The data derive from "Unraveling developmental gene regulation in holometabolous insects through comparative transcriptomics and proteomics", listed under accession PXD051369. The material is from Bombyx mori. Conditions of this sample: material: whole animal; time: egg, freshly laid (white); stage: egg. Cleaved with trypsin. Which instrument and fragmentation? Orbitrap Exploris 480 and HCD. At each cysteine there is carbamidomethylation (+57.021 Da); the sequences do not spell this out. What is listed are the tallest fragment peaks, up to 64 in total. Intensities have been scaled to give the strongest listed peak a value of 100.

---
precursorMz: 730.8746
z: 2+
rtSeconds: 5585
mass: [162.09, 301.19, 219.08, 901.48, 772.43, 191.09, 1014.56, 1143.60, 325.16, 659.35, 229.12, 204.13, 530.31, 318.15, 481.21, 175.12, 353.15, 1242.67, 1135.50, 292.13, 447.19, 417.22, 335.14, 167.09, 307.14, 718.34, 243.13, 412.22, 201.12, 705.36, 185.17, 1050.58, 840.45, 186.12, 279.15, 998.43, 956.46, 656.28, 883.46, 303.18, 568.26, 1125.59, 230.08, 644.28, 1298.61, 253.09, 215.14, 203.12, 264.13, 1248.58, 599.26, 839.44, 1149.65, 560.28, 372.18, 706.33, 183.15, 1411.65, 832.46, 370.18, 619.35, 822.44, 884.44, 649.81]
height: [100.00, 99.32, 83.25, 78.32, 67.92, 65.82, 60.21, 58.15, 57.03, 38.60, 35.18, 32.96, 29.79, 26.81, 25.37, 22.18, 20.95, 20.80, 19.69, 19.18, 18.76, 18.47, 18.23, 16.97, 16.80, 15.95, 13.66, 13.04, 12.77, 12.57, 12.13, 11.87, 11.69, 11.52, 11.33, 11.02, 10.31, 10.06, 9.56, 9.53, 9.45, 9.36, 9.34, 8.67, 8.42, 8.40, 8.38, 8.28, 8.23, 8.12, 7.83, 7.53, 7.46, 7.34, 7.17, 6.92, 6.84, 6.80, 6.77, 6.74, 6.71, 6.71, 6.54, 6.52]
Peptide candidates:
#1 SMVELELELNQR - 99%
Theoretical neutral mass: 1459.7341 Da
Bond coverage: 10 of 11
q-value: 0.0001
Species: Bombyx mori
Precursor neutral mass: 1459.735 Da
Peak annotations: 175.12 [y1] | 191.09 [a2] | 201.12 [int VE-CO] | 215.14 [int EL-CO] | 219.08 [b2] | 229.12 [int VE] | 243.13 [int EL] | 303.18 [y2] | 318.15 [b3] | 372.18 [int ELE] | 417.22 [y3] | 447.19 [b4] | 530.31 [y4] | 560.28 [b5] | 659.35 [y5] | 772.43 [y6] | 884.44 [y7-NH3] | 901.48 [y7] | 1014.56 [y8] | 1125.59 [y9-H2O] | 1143.60 [y9] | 1242.67 [y10]